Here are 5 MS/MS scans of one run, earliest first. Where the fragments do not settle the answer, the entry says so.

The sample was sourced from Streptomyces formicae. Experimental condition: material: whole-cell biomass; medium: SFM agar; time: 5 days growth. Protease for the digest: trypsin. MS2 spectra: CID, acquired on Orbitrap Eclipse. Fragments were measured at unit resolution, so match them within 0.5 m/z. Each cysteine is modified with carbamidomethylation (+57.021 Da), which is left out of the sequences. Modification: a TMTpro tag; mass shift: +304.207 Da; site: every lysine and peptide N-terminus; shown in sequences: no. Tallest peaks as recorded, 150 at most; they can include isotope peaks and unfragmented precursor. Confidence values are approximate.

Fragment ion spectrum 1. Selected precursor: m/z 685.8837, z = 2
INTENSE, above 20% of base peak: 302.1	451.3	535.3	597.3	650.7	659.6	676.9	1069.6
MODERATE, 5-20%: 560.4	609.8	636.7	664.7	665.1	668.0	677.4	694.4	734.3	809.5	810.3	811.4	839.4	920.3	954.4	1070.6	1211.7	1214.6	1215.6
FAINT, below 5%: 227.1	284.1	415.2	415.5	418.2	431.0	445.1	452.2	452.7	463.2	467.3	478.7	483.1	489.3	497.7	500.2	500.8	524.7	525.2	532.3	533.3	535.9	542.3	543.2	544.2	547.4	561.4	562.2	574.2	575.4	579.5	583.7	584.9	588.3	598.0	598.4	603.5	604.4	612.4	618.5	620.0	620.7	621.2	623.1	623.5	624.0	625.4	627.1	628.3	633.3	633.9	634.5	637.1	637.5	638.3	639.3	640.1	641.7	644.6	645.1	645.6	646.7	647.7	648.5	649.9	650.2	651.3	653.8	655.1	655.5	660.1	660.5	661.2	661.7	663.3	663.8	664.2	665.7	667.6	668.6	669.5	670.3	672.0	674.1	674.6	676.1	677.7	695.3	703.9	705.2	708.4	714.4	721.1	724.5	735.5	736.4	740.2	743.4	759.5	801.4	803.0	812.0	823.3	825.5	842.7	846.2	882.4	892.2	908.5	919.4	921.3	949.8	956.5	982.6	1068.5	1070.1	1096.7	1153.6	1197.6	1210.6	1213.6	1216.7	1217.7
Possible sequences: no peptide assigned

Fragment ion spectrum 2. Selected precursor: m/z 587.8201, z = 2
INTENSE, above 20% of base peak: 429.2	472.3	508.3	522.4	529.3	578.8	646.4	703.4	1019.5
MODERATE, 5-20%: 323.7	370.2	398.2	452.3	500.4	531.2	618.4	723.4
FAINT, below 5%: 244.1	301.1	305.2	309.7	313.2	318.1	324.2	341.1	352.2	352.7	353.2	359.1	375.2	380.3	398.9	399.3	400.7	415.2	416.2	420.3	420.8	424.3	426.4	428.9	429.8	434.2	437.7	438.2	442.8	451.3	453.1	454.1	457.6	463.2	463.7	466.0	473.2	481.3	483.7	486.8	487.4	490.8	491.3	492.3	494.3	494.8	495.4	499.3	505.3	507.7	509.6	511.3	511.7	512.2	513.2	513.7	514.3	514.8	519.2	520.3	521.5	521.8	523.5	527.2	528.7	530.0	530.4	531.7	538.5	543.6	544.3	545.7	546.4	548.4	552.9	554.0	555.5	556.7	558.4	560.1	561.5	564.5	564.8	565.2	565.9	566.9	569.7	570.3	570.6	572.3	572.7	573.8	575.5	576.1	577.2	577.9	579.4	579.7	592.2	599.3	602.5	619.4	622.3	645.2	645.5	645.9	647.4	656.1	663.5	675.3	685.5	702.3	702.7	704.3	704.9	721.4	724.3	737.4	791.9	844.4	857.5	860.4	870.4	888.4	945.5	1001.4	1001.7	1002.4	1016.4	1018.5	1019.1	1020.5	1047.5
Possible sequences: no reliable match

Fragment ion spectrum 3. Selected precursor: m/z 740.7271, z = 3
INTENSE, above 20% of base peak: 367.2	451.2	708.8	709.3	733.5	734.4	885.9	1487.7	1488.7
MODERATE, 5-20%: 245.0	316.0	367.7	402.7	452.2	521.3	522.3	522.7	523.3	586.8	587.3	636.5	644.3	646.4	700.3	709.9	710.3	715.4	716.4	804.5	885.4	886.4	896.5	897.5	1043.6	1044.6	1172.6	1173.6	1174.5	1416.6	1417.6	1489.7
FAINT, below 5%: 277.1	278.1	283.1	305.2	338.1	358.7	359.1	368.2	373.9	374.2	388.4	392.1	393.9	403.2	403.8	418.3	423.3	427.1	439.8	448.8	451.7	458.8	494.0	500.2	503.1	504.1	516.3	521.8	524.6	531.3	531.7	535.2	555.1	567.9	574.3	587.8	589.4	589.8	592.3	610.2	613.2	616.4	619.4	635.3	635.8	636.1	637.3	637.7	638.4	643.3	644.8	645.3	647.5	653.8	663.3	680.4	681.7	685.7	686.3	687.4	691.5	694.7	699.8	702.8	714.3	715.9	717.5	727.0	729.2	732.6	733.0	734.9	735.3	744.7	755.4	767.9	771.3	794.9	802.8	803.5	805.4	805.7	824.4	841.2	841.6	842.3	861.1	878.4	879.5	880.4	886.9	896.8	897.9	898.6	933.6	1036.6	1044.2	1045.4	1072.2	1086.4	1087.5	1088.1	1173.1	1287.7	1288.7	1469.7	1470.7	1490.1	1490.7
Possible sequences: unassigned

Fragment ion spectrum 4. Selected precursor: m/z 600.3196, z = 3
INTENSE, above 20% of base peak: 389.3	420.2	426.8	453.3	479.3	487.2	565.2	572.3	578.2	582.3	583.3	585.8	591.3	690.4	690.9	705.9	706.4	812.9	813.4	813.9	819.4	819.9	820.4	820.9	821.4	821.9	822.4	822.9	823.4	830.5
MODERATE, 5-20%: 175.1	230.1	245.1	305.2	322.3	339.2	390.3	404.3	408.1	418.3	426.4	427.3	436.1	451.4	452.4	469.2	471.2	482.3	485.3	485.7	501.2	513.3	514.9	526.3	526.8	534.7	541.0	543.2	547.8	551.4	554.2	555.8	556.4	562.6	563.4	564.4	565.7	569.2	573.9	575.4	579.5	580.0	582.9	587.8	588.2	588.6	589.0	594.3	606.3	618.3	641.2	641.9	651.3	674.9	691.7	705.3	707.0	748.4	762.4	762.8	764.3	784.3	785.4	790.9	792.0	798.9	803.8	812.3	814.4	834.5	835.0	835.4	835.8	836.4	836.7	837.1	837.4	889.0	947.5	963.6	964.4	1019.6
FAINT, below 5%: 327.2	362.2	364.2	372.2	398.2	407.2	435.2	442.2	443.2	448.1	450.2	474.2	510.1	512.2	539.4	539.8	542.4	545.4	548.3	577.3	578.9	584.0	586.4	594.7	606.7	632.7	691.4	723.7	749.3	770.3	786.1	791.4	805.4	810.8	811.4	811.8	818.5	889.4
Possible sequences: unknown

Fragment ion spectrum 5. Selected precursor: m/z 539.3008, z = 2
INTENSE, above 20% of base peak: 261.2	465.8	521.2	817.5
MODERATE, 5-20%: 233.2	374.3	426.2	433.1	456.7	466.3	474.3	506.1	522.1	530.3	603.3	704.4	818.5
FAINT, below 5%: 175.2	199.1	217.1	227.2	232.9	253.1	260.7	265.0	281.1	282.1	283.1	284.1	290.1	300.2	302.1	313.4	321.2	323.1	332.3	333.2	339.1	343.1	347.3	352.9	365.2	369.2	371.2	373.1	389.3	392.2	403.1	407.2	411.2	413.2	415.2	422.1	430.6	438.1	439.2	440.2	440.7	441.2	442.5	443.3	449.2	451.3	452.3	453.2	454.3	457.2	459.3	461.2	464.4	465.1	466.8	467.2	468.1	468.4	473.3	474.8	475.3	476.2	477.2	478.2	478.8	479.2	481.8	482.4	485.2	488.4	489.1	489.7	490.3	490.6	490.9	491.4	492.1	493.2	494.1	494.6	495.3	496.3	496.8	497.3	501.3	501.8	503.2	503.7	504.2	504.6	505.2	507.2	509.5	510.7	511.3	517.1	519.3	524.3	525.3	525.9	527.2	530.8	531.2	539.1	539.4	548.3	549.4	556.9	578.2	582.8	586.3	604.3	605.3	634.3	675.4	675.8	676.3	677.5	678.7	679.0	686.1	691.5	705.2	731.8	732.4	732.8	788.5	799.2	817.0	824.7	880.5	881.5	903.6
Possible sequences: no reliable match